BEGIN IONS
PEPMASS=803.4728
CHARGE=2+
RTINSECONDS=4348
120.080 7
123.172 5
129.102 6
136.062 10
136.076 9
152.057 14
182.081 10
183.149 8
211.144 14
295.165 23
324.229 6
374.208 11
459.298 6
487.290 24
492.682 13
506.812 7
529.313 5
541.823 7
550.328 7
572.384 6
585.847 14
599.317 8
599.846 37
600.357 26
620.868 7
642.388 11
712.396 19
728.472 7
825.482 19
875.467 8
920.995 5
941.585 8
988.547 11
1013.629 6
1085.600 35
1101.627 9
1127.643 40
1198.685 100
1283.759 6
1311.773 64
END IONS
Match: IPLYLKGGVADALLY, 99%
Modifications: none | Elemental formula: C78H124N16O20 | Cleavages seen: 10 of 14 | From protein: Cytochrome c oxidase subunit 7A2, mitochondrial (COX7A2, P14406) | Residues: 41-55 | Protein's organism: Homo sapiens | Observed mass: 1604.931 Da | Order not fixed by the main ion series: I1-P2, L5-K6, G7-V9
Peak labels: 136.076 imm Y, 182.081 y_1, 183.149 a_2, 211.144 b_2, 295.165 y_2, 324.229 b_3, 374.208 int. PLY, 459.298 a_4, 487.290 b_4, 506.812 b_10++, 599.846 b_12++, 728.472 b_6, 825.482 b_8-NH3, 941.585 b_9, 988.547 y_10-H2O, 1101.627 y_11-H2O, 1127.643 b_11, 1198.685 b_12, 1311.773 b_13

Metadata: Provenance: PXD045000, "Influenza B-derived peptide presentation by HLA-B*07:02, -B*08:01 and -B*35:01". The biological source of the sample is Homo sapiens. Recorded for this sample: strain: C1R.B*35:01; material: B-lymphoblastoid cells; genotype: transfected with HLA-B*35:01; treatment: uninfected; extract: HLA class I peptides immunopurified with W6/32 antibody; fraction: pool 3. Peptides analyzed as is, no protease digest. Instrument: Q Exactive.